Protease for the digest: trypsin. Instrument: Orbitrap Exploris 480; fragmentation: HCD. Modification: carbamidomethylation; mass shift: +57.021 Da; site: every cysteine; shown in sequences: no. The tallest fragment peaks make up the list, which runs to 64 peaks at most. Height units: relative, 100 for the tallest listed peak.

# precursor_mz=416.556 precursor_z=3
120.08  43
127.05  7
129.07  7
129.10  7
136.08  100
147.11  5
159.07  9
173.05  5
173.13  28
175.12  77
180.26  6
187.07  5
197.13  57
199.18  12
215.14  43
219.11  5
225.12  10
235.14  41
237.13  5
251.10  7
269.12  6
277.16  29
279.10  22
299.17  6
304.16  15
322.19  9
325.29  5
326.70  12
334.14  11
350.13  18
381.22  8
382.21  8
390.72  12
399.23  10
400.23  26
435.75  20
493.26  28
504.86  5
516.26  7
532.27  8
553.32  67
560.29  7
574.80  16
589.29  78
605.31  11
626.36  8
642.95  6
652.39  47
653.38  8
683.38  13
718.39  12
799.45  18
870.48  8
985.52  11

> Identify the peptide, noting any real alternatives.
- VYDAFVHQLR, high

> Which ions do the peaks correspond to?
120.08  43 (imm F)
127.05  7 (none)
129.07  7 (none)
129.10  7 (none)
136.08  100 (imm Y)
147.11  5 (none)
159.07  9 (internal DA-28)
173.05  5 (none)
173.13  28 (none)
175.12  77 (y1)
180.26  6 (none)
187.07  5 (internal DA)
197.13  57 (none)
199.18  12 (none)
215.14  43 (none)
219.11  5 (internal AF)
225.12  10 (none)
235.14  41 (a2)
237.13  5 (internal VH)
251.10  7 (none)
269.12  6 (none)
277.16  29 (y4^2)
279.10  22 (internal YD)
299.17  6 (none)
304.16  15 (none)
322.19  9 (none)
325.29  5 (none)
326.70  12 (y5^2)
334.14  11 (internal DAF)
350.13  18 (internal YDA)
381.22  8 (none)
382.21  8 (none)
390.72  12 (none)
399.23  10 (y3-17)
400.23  26 (y6^2)
435.75  20 (y7^2)
493.26  28 (y8^2)
504.86  5 (none)
516.26  7 (none)
532.27  8 (none)
553.32  67 (y4)
560.29  7 (none)
574.80  16 (y9^2)
589.29  78 (none)
605.31  11 (none)
626.36  8 (none)
642.95  6 (none)
652.39  47 (y5)
653.38  8 (none)
683.38  13 (none)
718.39  12 (none)
799.45  18 (y6)
870.48  8 (y7)
985.52  11 (y8)

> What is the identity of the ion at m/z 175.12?
mz=175.12; ion=y1; description=the last residue (R), charge 1+

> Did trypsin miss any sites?
The peptide contains none.

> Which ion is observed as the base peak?
You are looking at imm Y at m/z 136.08, which corresponds to the immonium ion of tyrosine.